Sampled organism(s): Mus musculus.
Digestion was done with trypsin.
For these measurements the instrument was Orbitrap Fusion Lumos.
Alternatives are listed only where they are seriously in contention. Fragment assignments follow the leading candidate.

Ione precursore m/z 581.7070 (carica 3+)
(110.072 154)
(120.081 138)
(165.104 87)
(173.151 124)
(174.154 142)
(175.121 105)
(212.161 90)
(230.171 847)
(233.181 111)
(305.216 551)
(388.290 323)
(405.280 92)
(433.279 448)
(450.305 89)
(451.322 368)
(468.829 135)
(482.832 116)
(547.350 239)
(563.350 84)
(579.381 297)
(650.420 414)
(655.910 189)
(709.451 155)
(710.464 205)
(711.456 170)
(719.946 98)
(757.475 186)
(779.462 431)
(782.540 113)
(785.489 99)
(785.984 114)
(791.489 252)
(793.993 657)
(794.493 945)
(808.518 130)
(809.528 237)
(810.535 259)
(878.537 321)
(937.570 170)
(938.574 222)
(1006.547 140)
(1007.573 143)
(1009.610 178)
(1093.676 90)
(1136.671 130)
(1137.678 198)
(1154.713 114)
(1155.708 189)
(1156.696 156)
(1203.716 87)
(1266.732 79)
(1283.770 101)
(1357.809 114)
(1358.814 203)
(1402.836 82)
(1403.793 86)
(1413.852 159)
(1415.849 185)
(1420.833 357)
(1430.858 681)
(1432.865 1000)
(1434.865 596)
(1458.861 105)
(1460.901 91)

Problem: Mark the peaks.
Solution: {"tag ion": 305.22, "a_1": 405.28, "b_1": 433.28, "y_1": 451.32, "b_3^2+": 482.83, "b_4^2+": 547.35, "y_2": 579.38, "y_3": 650.42, "y_6^2+": 655.91, "y_4": 779.46, "y_5": 878.54, "b_4": 1093.68}

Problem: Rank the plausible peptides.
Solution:
#1 (+304.21)-QK(+304.21)VEAQK(+304.21) (99%)

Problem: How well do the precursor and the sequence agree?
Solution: The m/z calculates to 581.7030, so the error is +6.9 ppm.